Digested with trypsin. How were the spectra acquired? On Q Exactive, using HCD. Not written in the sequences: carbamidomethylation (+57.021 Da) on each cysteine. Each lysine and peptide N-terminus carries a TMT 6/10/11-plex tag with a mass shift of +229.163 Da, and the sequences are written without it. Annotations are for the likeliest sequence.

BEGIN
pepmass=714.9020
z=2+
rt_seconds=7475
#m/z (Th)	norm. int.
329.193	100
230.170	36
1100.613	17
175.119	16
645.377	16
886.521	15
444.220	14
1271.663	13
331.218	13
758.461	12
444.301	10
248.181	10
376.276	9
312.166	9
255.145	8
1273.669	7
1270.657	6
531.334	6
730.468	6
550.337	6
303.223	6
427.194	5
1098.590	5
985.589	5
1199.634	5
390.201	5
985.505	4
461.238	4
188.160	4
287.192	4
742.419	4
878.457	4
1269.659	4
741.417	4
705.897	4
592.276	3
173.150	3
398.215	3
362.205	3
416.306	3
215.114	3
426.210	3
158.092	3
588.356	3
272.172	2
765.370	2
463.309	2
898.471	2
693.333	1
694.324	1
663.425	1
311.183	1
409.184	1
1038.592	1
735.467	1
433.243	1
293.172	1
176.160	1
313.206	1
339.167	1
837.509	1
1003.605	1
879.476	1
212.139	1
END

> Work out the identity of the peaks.
175.119: y(1), 272.172: y(2), 329.193: y(3), 444.220: y(4), 898.471: y(9), 985.505: y(10), 1098.590: y(11), 331.218: b(1), 444.301: b(2), 531.334: b(3), 588.356: b(4), 645.377: b(5), 758.461: b(6), 886.521: b(7), 985.589: b(8), 1100.613: b(9), 158.092: y(1)-17, 255.145: y(2)-17, 311.183: y(3)-18, 312.166: y(3)-17, 426.210: y(4)-18, 427.194: y(4)-17, 303.223: a(1), 416.306: a(2), 730.468: a(6), 705.897: p-18^2, 230.170: cleaved tag

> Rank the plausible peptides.
TLSGGIQVN(+0.98)GPR
Match confidence: 0.99
Lower-ranked matches: none close